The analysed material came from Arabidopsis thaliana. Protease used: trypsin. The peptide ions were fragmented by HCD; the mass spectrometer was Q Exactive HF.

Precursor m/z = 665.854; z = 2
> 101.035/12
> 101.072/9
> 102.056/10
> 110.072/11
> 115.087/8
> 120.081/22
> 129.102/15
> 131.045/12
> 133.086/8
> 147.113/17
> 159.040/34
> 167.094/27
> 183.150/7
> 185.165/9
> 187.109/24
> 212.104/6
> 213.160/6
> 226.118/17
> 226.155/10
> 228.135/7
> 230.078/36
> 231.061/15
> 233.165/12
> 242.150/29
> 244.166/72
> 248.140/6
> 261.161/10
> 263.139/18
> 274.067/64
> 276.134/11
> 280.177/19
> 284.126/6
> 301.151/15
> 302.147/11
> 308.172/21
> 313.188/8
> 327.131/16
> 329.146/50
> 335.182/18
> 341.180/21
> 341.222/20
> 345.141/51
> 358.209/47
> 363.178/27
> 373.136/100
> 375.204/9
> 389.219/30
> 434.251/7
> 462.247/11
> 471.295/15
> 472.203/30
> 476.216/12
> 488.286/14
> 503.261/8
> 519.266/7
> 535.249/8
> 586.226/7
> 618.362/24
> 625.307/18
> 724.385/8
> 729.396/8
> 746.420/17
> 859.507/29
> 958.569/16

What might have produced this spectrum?
[+43.0058]-DDVVIQFINPK
Confidence: 90%

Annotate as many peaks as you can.
- 101.07: immonium Q
- 120.08: immonium F
- 129.10: y1-H2O
- 131.05: a1
- 147.11: y1
- 159.04: b1
- 185.17: int. VI-CO
- 212.10: int. NP
- 213.16: int. VI
- 226.16: y2-H2O
- 228.14: int. IN
- 233.17: int. FI-CO
- 242.15: int. IQ
- 244.17: y2
- 248.14: int. QF-CO
- 261.16: int. FI
- 274.07: b2
- 276.13: int. QF
- 341.18: y3-NH3
- 341.22: int. VIQ
- 345.14: a3
- 358.21: y3
- 373.14: b3
- 375.20: int. FIN
- 389.22: int. IQF
- 471.30: y4
- 472.20: b4
- 488.29: int. VIQF
- 503.26: int. QFIN
- 618.36: y5
- 729.40: y6-NH3
- 746.42: y6
- 859.51: y7
- 958.57: y8

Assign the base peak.
m/z 373.136 is labelled b3, which refers to the first 3 residues (DDV), charge 1+.